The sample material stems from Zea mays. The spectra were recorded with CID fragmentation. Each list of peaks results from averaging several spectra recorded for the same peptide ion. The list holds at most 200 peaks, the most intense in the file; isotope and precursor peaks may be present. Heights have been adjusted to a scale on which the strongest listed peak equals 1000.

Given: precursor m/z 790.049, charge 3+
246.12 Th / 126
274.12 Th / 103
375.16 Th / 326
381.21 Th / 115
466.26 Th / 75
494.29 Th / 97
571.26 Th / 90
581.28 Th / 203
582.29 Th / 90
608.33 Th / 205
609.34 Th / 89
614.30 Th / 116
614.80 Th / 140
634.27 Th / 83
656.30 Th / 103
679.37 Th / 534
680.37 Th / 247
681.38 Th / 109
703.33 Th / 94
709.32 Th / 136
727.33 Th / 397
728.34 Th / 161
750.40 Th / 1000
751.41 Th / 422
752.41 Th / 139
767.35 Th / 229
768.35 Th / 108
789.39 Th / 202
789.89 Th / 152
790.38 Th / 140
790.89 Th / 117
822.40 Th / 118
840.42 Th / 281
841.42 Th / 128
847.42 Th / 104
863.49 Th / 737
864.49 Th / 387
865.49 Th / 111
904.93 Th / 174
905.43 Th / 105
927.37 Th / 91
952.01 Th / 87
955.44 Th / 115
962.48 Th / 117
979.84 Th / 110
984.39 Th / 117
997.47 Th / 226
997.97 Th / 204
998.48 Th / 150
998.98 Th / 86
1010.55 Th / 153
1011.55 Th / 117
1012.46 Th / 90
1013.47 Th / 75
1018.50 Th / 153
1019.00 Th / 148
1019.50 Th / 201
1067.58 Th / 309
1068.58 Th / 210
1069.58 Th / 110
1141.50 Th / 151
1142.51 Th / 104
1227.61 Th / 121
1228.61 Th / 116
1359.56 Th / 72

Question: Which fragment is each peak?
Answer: 750.40 (y7) | 863.49 (y8) | 679.37 (y6) | 751.41 (y7 isotope) | 727.33 (b7) | 864.49 (y8 isotope) | 375.16 (b3) | 1067.58 (y10) | 840.42 (b8) | 680.37 (y6 isotope) | 997.47 (y19++) | 1068.58 (y10 isotope) | 608.33 (y5) | 997.97 (y19++ isotope) | 581.28 (internal PPSALD) | 728.34 (b7 isotope) | 1010.55 (y9) | 1141.50 (b11) | 998.48 (y19++ 2nd isotope) | 614.80 (y11++ isotope) | 752.41 (y7 2nd isotope) | 709.32 (b7-H2O) | 841.42 (b8 isotope) | 246.12 (a2) | 1227.61 (y11) | 822.40 (b8-H2O) | 1011.55 (y9 isotope) | 1228.61 (y11 isotope) | 614.30 (y11++) | 955.44 (b9) | 381.21 (y3) | 865.49 (y8 2nd isotope) | 1069.58 (y10 2nd isotope) | 681.38 (y6 2nd isotope) | 1142.51 (b11 isotope) | 274.12 (b2) | 656.30 (b6) | 494.29 (y4) | 582.29 (internal PPSALD isotope) | 1012.46 (b10) | 609.34 (y5 isotope) | 998.98 (y19++ 3rd isotope) | 466.26 (internal PPSAL) | 1013.47 (b10 isotope)

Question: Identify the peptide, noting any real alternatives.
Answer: C(cam)LTPPSALDGEC(cam)GFLAANLYAK
Conf.: confident

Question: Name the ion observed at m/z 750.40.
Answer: Peak m/z 750.40 -> y7: the last 7 residues (AANLYAK), charge 1+.

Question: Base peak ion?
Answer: Assignment for m/z 750.40: y7, i.e. the last 7 residues (AANLYAK), charge 1+.